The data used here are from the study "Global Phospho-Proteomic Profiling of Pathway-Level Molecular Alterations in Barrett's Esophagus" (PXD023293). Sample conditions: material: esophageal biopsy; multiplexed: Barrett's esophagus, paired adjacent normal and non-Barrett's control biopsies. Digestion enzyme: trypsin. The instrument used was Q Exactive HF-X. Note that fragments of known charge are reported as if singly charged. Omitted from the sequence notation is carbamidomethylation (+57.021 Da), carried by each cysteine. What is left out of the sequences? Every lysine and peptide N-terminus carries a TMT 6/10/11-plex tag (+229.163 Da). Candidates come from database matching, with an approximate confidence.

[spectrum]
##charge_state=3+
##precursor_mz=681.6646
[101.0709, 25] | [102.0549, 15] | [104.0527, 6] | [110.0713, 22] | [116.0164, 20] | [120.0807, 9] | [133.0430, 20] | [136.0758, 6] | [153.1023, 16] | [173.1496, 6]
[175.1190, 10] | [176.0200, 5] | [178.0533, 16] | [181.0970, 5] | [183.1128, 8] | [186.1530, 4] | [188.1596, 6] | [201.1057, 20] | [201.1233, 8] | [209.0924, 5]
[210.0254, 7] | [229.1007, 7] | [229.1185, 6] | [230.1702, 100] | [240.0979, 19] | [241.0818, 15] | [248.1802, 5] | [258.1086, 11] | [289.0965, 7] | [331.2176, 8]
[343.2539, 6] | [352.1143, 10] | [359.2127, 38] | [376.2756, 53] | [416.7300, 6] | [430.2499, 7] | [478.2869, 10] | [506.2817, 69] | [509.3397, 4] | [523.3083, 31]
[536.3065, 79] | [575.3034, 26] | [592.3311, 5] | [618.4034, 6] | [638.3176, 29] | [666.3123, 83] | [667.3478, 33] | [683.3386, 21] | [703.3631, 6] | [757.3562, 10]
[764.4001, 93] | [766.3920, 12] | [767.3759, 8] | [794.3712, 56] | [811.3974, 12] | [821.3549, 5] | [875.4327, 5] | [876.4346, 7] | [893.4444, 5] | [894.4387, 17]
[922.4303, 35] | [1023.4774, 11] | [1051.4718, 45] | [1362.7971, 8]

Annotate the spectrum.
376.2756 [y1 +K]; 536.3065 [y2 +C]; 667.3478 [y3 +M]; 764.4001 [y4 +P]; 893.4444 [y5 +E]; 359.2127 [b1 +E]; 506.2817 [b2 +F]; 666.3123 [b3 +C]; 794.3712 [b4 +Q]; 922.4303 [b5 +Q]; 1051.4718 [b6 +E]; 875.4327 [y5-H2O]; 331.2176 [a1]; 478.2869 [a2]; 638.3176 [a3]; 894.4387 [a5]; 1023.4774 [a6]; 201.1057 [PM-CO internal]; 201.1233 [EV-CO internal]; 229.1007 [PM internal]; 229.1185 [EV internal]; 240.0979 [QE-H2O internal]; 258.1086 [QE internal]; 289.0965 [CQ internal]; 101.0709 [Q immonium]; 102.0549 [E immonium]; 104.0527 [M immonium]; 120.0807 [F immonium]; 133.0430 [C(cam) immonium]; 230.1702 [intact tag]

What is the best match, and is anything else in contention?
EFCQQEVEPMCK
Posterior probability: 99%

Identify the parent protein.
Ubiquitin thioesterase OTUB1 (OTUB1, Q96FW1), residues 202 to 213.